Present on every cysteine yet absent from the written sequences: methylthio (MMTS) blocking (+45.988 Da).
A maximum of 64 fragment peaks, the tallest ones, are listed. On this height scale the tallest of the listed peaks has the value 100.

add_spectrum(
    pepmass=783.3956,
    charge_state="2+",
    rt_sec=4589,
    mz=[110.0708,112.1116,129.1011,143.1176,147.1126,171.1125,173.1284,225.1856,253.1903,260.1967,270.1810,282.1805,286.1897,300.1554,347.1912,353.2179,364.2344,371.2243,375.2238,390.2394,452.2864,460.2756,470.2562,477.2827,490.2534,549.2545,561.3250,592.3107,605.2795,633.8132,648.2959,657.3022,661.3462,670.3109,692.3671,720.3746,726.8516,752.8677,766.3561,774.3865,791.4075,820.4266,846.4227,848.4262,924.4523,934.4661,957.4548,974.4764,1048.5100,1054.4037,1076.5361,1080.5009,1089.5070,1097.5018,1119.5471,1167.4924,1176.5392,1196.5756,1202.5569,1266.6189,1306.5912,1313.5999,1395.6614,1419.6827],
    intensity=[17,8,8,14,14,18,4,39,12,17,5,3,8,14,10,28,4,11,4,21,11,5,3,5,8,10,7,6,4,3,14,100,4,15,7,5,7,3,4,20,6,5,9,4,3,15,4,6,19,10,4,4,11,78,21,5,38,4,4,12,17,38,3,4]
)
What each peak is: nothing assigned
Leading candidate: no reliable match
Neutral mass: 1564.777 Da

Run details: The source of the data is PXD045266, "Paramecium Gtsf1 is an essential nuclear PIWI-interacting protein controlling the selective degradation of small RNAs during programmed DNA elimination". The biological material was derived from Paramecium triaurelia. Conditions of this sample: strain: 51; material: whole cells; time: about 1.5 h before onset of autogamy; extract: anti-FLAG immunoprecipitation. For digestion, trypsin was used. Source instrument: LTQ Orbitrap Elite.